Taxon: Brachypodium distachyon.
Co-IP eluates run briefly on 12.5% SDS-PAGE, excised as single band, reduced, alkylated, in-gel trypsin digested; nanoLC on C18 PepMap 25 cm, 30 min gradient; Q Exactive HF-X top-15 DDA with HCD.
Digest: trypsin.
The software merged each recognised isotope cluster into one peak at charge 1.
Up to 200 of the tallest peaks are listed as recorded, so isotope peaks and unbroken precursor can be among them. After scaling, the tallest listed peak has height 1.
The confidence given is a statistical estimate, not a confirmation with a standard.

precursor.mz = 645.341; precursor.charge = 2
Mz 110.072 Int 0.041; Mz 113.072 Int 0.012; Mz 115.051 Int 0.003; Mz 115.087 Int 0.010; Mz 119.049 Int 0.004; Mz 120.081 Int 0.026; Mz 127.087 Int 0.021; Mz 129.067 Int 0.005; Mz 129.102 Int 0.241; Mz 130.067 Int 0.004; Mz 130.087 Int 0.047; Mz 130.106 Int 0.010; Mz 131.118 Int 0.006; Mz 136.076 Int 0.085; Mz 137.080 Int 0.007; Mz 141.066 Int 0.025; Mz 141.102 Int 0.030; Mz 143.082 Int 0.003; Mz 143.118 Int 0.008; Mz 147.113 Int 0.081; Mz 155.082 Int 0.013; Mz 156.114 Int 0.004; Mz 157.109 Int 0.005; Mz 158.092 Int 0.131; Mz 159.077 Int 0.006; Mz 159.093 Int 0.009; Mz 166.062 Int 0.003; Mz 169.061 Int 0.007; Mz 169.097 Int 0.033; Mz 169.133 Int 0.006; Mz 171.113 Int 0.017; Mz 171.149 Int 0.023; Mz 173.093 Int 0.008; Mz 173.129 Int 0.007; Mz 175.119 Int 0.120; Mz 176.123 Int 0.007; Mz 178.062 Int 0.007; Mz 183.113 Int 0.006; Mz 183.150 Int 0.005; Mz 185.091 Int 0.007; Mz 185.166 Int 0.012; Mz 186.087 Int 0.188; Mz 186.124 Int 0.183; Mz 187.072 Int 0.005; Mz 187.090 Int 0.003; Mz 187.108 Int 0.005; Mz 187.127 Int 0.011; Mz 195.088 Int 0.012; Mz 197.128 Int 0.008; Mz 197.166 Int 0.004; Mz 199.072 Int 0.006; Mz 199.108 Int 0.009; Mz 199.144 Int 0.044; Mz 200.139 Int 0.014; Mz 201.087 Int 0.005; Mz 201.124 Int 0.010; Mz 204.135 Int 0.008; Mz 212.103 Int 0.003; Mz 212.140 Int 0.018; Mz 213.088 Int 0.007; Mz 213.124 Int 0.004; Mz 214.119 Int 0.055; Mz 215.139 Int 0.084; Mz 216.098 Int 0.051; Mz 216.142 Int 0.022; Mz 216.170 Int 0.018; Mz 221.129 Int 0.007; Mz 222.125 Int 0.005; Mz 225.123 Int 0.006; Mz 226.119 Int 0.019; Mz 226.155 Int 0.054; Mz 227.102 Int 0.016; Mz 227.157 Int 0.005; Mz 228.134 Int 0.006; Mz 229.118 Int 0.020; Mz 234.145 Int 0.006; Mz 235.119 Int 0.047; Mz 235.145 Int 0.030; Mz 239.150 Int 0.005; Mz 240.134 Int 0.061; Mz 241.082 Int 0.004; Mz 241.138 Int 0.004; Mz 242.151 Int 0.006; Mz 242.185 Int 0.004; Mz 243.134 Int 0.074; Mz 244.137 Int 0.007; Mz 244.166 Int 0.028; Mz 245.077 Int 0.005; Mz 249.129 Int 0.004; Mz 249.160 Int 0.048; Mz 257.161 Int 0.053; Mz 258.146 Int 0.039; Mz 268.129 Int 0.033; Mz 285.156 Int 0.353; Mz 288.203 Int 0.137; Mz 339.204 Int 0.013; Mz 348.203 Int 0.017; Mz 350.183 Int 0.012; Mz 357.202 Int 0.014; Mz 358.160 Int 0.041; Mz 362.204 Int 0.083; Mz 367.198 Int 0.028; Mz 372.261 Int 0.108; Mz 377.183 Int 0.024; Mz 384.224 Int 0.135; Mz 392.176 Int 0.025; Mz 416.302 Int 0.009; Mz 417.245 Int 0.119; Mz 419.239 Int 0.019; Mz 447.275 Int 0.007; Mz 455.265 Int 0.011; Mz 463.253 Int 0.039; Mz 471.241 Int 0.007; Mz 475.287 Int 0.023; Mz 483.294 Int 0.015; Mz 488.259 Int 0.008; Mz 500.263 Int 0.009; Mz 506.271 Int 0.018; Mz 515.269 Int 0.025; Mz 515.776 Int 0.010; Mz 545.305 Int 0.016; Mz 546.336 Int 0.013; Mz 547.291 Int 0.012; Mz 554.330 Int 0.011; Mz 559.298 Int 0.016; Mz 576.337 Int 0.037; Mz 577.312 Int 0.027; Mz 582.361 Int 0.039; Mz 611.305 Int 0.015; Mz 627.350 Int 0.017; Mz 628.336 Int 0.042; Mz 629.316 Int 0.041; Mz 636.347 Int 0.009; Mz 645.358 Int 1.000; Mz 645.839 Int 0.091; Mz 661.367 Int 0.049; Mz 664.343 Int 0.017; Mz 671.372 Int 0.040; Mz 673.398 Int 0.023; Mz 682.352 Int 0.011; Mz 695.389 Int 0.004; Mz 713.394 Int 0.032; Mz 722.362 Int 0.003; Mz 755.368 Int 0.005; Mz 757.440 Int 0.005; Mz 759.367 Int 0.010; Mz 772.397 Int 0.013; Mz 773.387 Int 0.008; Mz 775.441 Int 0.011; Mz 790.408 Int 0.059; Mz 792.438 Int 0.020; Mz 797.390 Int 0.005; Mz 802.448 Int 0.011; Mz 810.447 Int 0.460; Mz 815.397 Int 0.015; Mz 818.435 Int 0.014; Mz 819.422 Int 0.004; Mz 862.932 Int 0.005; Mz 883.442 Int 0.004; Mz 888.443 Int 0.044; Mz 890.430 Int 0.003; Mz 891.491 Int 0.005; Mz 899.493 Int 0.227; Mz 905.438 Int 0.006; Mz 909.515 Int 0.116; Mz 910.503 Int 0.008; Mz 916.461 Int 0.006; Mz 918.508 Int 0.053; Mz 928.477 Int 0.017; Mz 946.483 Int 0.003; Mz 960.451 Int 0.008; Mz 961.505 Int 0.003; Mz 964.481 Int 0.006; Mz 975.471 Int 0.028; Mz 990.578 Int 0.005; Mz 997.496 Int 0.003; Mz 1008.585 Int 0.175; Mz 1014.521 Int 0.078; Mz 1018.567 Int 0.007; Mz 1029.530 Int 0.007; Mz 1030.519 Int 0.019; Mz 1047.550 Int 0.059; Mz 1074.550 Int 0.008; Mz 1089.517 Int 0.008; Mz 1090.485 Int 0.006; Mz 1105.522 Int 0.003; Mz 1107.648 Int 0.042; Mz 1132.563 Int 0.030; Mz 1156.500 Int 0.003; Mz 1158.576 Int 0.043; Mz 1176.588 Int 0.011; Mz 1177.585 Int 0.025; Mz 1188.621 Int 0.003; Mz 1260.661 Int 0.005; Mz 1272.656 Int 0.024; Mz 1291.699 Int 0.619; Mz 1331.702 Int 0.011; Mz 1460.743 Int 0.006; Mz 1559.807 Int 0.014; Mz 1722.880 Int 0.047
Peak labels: 147.113: y1, 362.204: y3, 475.287: y4, 661.367: y5, 790.408: y6, 918.508: y7, 1047.550: y8, 1176.588: y9, 243.134: b2, 629.316: b5, 815.397: b6, 928.477: b7, 129.102: y1-H2O, 130.087: y1-NH3, 257.161: y2-H2O, 258.146: y2-NH3, 772.397: y6-H2O, 773.387: y6-NH3, 1029.530: y8-H2O, 1030.519: y8-NH3, 515.269: y8-H2O++, 1158.576: y9-H2O, 225.123: b2-H2O, 611.305: b5-H2O, 797.390: b6-H2O, 997.496: b8-H2O, 215.139: a2, 159.093: immonium W, 130.106: y1-H2O 13C, 216.142: a2 13C, 244.137: b2 13C
Best candidate: LEEKEWISQK (90%)
Modified residues: none
Elemental formula: C58H92N14O19
Monoisotopic mass: 1288.6663 Da
Matched intensity: 16%
Bonds covered: 8 of 9
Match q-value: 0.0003
Protein: 30S ribosomal protein 3, chloroplastic (LOC100822916, I1IYH9)
Protein positions: 146-155
Measured neutral mass: 1288.667 Da
Stretches of unproven order: S8-Q9